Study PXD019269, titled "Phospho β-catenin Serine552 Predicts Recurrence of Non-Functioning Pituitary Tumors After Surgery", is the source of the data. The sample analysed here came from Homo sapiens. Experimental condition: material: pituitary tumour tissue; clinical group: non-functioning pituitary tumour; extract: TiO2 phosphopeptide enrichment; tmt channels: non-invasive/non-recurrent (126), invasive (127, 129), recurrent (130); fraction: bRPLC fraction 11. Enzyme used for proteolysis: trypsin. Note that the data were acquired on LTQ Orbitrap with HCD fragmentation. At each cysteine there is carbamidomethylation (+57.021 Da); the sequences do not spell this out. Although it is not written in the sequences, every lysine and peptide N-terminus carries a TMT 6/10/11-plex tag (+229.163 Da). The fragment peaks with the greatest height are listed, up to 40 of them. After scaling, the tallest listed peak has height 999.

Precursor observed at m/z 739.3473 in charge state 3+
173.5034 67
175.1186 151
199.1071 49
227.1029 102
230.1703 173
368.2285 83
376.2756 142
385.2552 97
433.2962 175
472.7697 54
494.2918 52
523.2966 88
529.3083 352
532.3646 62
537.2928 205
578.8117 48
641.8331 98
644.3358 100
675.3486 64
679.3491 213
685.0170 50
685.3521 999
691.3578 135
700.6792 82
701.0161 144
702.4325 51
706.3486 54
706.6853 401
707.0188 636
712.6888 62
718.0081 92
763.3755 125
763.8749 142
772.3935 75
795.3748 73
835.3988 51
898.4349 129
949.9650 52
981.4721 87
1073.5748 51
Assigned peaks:
175.12  y1
230.17  tag ion
368.23  y3-NH3
385.26  y3
472.77  b7²⁺
529.31  y5
537.29  b8²⁺
644.34  y6
706.69  parent-H3PO4³⁺
707.02  parent-H3PO4³⁺ M+1
718.01  parent-CH4SO³⁺
772.39  y7
795.37  b13-H3PO4²⁺
898.43  y9-H3PO4
1073.57  b8
Call: RLPSSSSEM(+15.99)GS(+79.97)QDGSPLR (90%)
PTMs: oxidation on M9 and phosphorylation on S11; Calculated mass: 2215.0143 Da; Precursor mass error: +2.6 ppm; Bonds covered: 7 of 17; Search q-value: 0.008; Source protein: Glutathione hydrolase 7 (GGT7, Q9UJ14); Position in protein: 69-86; Neutral mass: 2215.020 Da; Specificity: one end was not made by the enzyme; Residues whose order the peaks leave open: R1-S7, M9-S11, G14-S15, P16-L17